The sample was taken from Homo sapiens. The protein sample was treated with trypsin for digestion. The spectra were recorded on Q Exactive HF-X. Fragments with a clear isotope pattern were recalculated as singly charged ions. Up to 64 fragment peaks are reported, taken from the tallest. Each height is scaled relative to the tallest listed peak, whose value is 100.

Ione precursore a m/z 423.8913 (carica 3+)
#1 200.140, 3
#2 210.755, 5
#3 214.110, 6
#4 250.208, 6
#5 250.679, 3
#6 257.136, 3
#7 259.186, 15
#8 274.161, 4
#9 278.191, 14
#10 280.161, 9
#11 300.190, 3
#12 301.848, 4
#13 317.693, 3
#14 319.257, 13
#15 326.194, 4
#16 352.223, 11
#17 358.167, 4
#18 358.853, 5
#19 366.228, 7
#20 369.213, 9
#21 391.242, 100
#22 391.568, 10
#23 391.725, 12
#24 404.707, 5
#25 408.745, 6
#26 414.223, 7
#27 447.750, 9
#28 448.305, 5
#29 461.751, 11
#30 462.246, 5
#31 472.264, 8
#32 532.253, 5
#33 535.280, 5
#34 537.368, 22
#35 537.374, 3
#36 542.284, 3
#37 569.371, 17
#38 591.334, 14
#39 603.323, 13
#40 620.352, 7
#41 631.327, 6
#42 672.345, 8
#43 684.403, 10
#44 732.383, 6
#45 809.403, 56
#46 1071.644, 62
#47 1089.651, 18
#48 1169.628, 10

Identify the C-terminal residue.
Lysine, K.

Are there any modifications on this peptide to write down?
Yes, the peptide is modified: a heavy SILAC label on R2, phosphorylation on S6 and a SILAC label on K10.

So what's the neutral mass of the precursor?
1268.652 Da, the result of (m/z minus 1.00728) times 3.

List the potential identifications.
#1 LR[Label:13C(6)]DPDS[Phospho]HIVK[Label:2H(4)] | 0.99

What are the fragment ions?
b3+: 391.242
b7-H3PO4+: 809.403
y5-H3PO4+: 569.371
b2-NH3+: 259.186
b5+: 603.323
b8-H3PO4++: 461.751
y6-H3PO4+: 684.403
b6-H3PO4+: 672.345
y2+: 250.208
y4++: 250.679

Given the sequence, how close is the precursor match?
Referenced to the computed m/z of 423.8914, the error is -0.2 ppm.

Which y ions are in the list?
y2 and y4.